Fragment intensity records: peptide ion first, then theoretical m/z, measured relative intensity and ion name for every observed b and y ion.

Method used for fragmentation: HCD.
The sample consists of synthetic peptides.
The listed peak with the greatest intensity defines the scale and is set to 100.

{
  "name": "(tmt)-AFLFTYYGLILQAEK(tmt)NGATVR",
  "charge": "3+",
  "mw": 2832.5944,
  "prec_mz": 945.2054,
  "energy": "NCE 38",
  "moz": [175.119, 301.207, 446.272, 448.276, 487.801, 503.294, 561.360, 587.841, 651.870, 708.428, 809.476, 850.007, 931.539, 972.539, 974.594, 1063.594, 1135.603, 1137.128, 1174.674, 1192.624, 1302.733, 1305.708, 1415.817, 1699.006],
  "i": [76, 83, 14, 89, 59, 43, 95, 24, 17, 100, 58, 17, 21, 77, 20, 37, 32, 46, 18, 50, 37, 39, 41, 21],
  "label": ["y(1)", "b(1)", "y(4)", "b(2)", "y(7)++", "y(5)", "b(3)", "y(9)++", "y(10)++", "b(4)", "b(5)", "y(14)++", "y(15)++", "b(6)", "y(7)", "y(17)++", "b(7)", "y(18)++", "y(9)", "b(8)", "y(10)", "b(9)", "y(11)", "y(14)"]
}

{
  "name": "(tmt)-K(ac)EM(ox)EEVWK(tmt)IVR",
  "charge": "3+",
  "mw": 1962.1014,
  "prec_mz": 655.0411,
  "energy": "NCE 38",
  "moz": [175.119, 274.187, 338.681, 372.768, 387.271, 400.276, 403.202, 465.808, 515.342, 529.318, 579.863, 644.385, 676.354, 744.529, 788.926, 805.396, 895.002, 930.609, 934.439, 1029.677, 1158.720],
  "i": [100, 10, 6, 4, 11, 42, 6, 8, 33, 27, 21, 13, 3, 5, 4, 5, 8, 8, 4, 4, 3],
  "label": ["y(1)", "y(2)", "b(3)++", "y(4)++", "y(3)", "b(1)", "b(4)++", "y(5)++", "y(6)++", "b(2)", "y(7)++", "y(8)++", "b(3)", "y(4)", "b(8)++", "b(4)", "b(10)++", "y(5)", "b(5)", "y(6)", "y(7)"]
}

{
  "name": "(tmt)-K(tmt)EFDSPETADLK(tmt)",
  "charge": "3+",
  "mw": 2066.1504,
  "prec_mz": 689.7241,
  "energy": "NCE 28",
  "moz": [358.739, 376.276, 432.273, 489.360, 489.787, 501.787, 533.303, 604.387, 646.350, 675.424, 696.874, 732.393, 776.472, 789.906, 1002.567, 1089.599],
  "i": [8, 12, 4, 28, 100, 8, 24, 12, 24, 12, 16, 8, 12, 28, 8, 12],
  "label": ["b(2)++", "y(1)", "b(3)++", "y(2)", "b(4)++", "y(7)++", "b(5)++", "y(3)", "b(7)++", "y(4)", "b(8)++", "b(9)++", "y(5)", "b(10)++", "y(7)", "y(8)"]
}

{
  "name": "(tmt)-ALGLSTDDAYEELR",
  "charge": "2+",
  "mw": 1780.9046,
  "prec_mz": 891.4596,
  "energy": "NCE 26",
  "moz": [175.119, 288.203, 301.207, 414.291, 417.246, 471.313, 546.288, 584.397, 671.429, 709.352, 741.360, 772.477, 780.389, 887.504, 895.416, 1002.531, 1010.443, 1073.568, 1111.490, 1198.522, 1236.631, 1311.606, 1365.674, 1368.628, 1481.712, 1494.716, 1607.800],
  "i": [34, 63, 55, 48, 21, 23, 5, 36, 15, 4, 2, 6, 100, 47, 52, 76, 7, 20, 10, 30, 12, 8, 17, 38, 25, 31, 10],
  "label": ["y(1)", "y(2)", "b(1)", "b(2)", "y(3)", "b(3)", "y(4)", "b(4)", "b(5)", "y(5)", "y(13)++", "b(6)", "y(6)", "b(7)", "y(7)", "b(8)", "y(8)", "b(9)", "y(9)", "y(10)", "b(10)", "y(11)", "b(11)", "y(12)", "y(13)", "b(12)", "b(13)"]
}

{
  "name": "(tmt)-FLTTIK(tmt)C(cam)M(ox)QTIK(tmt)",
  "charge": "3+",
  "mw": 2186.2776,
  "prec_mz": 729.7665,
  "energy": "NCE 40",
  "moz": [376.276, 377.239, 489.360, 490.323, 581.884, 590.407, 591.370, 661.899, 692.418, 718.466, 805.502, 865.501, 1811.053, 1812.016],
  "i": [100, 85, 44, 51, 26, 38, 34, 22, 38, 15, 29, 6, 7, 8],
  "label": ["y(1)", "b(1)", "y(2)", "b(2)", "b(6)++", "y(3)", "b(3)", "b(7)++", "b(4)", "y(4)", "b(5)", "y(5)", "y(11)", "b(11)"]
}

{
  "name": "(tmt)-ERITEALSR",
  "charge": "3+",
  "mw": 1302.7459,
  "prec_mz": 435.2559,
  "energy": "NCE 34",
  "moz": [175.119, 188.121, 223.640, 258.161, 262.151, 314.703, 338.685, 359.213, 365.226, 375.235, 429.748, 446.272, 465.266, 473.277, 515.314, 521.808, 565.324, 575.315, 676.362, 789.446, 858.488, 929.525],
  "i": [92, 3, 3, 91, 35, 5, 3, 17, 8, 42, 59, 100, 77, 32, 2, 52, 39, 77, 26, 10, 2, 7],
  "label": ["y(1)", "y(3)++", "y(4)++", "b(2)++", "y(2)", "b(3)++", "y(6)++", "b(1)", "b(4)++", "y(3)", "b(5)++", "y(4)", "b(6)++", "y(8)++", "b(2)", "b(7)++", "b(8)++", "y(5)", "y(6)", "y(7)", "b(5)", "b(6)"]
}

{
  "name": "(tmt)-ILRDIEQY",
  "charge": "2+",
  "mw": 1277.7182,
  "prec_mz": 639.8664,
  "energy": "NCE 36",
  "moz": [182.081, 310.140, 343.254, 364.237, 420.779, 456.338, 485.300, 549.329, 612.439, 727.466, 840.550, 936.479, 969.593, 1097.652],
  "i": [63, 7, 21, 74, 9, 14, 72, 100, 2, 9, 2, 14, 19, 14],
  "label": ["y(1)", "y(2)", "b(1)", "b(4)++", "b(5)++", "b(2)", "b(6)++", "b(7)++", "b(3)", "b(4)", "b(5)", "y(7)", "b(6)", "b(7)"]
}

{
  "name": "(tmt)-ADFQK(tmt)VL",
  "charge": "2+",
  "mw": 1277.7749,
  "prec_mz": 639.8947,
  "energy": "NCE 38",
  "moz": [132.102, 231.170, 301.207, 416.234, 524.813, 563.303, 574.347, 588.428, 691.361, 716.487, 863.555, 978.582],
  "i": [1, 6, 29, 100, 87, 22, 67, 25, 30, 15, 42, 22],
  "label": ["y(1)", "y(2)", "b(1)", "b(2)", "b(5)++", "b(3)", "b(6)++", "y(3)", "b(4)", "y(4)", "y(5)", "y(6)"]
}

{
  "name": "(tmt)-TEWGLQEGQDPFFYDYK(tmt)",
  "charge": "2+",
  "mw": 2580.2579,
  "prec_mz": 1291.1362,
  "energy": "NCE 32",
  "moz": [331.218, 376.276, 460.260, 539.339, 646.340, 654.366, 703.361, 816.445, 817.429, 944.504, 964.498, 1073.547, 1130.568, 1208.619, 1258.627, 1323.646, 1373.653, 1508.726],
  "i": [11, 30, 40, 97, 23, 25, 25, 32, 29, 27, 15, 26, 4, 100, 10, 8, 61, 9],
  "label": ["b(1)", "y(1)", "b(2)", "y(2)", "b(3)", "y(3)", "b(4)", "b(5)", "y(4)", "b(6)", "y(5)", "b(7)", "b(8)", "y(7)", "b(9)", "y(8)", "b(10)", "y(10)"]
}